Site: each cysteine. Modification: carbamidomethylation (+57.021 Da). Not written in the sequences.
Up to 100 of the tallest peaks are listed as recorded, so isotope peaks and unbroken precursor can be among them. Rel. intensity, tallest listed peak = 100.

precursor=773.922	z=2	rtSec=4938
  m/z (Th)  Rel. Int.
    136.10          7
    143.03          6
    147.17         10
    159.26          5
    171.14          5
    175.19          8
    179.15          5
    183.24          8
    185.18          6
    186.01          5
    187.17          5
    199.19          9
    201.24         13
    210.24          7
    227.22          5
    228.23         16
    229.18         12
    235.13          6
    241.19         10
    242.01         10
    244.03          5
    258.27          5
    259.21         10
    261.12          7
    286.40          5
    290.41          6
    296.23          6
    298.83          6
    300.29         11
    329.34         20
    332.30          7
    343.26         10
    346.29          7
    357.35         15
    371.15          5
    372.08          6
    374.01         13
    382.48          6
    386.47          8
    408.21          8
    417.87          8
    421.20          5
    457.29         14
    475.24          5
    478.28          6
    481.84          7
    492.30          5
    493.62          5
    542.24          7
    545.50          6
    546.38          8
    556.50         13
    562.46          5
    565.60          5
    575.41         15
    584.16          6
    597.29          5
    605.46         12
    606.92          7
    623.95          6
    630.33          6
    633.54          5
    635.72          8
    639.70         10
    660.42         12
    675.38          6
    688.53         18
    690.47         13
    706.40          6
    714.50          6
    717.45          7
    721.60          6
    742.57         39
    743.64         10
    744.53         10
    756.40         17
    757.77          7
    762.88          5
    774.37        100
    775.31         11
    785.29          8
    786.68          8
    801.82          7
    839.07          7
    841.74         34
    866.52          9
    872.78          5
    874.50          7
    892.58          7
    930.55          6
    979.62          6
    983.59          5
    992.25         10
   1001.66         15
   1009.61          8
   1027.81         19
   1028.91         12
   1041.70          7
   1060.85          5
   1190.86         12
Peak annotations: y1 (175.19); y3 (329.34); y4 (457.29); y5 (556.50); y7 (742.57); y7++ (372.08); y8 (841.74); y9 (1027.81); y10 (1190.86); y11++ (660.42); b3 (228.23); b4 (357.35); b6 (706.40); b8 (892.58); b3-H2O (210.24); b6-H2O (688.53); b8-H2O (874.50); Y immonium (136.10); W immonium (159.26); y7 13C (743.64); y9 13C (1028.91)
ID: GAVEYWVSVVKPGR [very high, 99%]
Mods: none
Molecular formula: C72H111N19O19
Monoisotopic mass: 1545.8304 Da
Explained intensity: 29%
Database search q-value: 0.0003
Species: Deinococcus radiodurans
Neutral mass: 1545.829 Da
Order not shown by the fragments: G1-V3, P12-G13

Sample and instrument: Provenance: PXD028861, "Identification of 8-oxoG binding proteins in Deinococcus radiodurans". Source organism: Deinococcus radiodurans R1 = ATCC 13939 = DSM 20539. Sample conditions: strain: R1 (ATCC 13939); material: whole-cell lysate; genotype: wild type; treatment: 8-oxoG-modified RNA bait; medium: TGY; time: harvested at OD600 0.8; extract: RNA affinity pull-down eluate. Digestion protease: trypsin. Which fragmentation method? HCD. Fragment m/z values are accurate only to about 0.5.